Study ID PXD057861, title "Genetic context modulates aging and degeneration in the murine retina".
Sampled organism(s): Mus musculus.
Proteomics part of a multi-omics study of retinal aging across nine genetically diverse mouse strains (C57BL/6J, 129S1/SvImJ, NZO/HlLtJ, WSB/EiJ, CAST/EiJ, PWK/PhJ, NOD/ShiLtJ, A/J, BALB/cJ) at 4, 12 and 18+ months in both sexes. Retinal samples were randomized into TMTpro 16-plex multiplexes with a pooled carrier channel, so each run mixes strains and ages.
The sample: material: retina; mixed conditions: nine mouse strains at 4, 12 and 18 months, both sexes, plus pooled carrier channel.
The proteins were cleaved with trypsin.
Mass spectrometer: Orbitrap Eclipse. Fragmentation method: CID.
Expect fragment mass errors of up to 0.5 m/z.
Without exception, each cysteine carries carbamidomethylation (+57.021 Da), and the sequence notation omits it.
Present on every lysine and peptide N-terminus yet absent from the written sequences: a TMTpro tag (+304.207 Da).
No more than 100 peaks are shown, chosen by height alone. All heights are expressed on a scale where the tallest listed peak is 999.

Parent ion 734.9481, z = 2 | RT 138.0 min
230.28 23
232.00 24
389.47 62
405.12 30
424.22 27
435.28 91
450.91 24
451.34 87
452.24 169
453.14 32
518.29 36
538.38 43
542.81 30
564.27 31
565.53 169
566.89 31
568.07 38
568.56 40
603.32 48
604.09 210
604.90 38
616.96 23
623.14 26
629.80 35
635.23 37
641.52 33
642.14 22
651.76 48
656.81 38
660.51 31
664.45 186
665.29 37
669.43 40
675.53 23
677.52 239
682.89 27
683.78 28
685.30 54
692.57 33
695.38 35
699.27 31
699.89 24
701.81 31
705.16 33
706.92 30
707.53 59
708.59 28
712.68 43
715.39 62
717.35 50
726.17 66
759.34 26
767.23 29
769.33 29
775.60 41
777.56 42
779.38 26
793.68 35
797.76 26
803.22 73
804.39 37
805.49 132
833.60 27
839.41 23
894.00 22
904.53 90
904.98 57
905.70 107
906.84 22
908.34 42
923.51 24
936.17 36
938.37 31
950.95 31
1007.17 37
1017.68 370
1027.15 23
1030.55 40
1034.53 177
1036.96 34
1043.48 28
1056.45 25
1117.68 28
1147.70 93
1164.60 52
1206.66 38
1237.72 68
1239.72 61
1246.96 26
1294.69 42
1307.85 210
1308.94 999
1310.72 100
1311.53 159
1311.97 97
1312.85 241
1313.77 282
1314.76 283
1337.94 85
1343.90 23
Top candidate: FLVLQEIFR
Confidence in the match: very high
Not ruled out: -
Formula: C65[13C]7H114N14[15N]2O16
Calculated mass: 1467.8774 Da
Share of listed intensity explained: 25%
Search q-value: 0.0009
Organism: Mus musculus
Order taken from the database: none
Fragment matches:
- y3 +IFR, 435.28
- y4 +E, 564.27
- y6 +LQ, 805.49
- y7 +V, 904.53
- y8 +L, 1017.68
- b1 +F, 452.24
- b2 +L, 565.53
- b3 +V, 664.45
- b4 +L, 777.56
- b5 +Q, 905.70
- b6 +E, 1034.53
- b7 +I, 1147.70
- b8 +F, 1294.69
- a1, 424.22
- b1 isotope, 453.14
- b3 isotope, 665.29
- b5 isotope, 906.84